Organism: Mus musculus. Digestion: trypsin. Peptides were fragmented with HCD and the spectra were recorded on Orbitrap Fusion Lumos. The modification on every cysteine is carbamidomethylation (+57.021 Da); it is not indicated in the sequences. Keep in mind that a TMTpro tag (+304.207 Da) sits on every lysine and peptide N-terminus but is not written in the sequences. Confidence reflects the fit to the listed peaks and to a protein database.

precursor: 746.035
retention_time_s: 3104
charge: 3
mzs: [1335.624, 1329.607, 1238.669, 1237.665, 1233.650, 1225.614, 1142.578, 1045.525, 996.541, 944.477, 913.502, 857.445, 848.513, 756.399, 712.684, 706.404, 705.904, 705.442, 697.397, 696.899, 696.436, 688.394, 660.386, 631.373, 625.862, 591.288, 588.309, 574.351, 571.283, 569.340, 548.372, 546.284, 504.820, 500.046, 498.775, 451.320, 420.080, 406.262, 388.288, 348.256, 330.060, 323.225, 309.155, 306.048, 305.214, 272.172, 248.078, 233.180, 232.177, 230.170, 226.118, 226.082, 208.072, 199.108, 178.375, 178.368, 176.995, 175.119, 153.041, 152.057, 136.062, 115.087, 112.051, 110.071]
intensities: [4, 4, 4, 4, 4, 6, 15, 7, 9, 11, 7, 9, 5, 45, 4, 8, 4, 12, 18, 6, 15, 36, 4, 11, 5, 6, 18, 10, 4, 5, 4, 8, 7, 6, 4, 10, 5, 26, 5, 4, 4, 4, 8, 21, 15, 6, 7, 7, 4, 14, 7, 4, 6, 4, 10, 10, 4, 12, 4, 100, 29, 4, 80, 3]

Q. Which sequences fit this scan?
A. TPAGGPQT(ph)PTSTPAPGSATR
ID confidence: 0.99

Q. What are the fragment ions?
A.
m/z 175.119: y1+
m/z 588.309: y6+
m/z 756.399: y8+
m/z 857.445: y9+
m/z 944.477: y10+
m/z 1045.525: y11+
m/z 1142.578: y12+
m/z 406.262: b1+
m/z 574.351: b3+
m/z 631.373: b4+
m/z 688.394: b5+
m/z 913.502: b7+
m/z 571.283: y6-NH3+
m/z 1225.614: y13-H3PO4+
m/z 996.541: b8-H3PO4+
m/z 226.118: PAG internal
m/z 305.214: cleaved tag

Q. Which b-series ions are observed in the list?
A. b1, b3, b4, b5 and b7.

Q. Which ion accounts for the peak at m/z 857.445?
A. Identity of m/z 857.445: y9+ - the last 9 residues (TPAPGSATR), charge 1+.

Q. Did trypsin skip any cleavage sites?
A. None.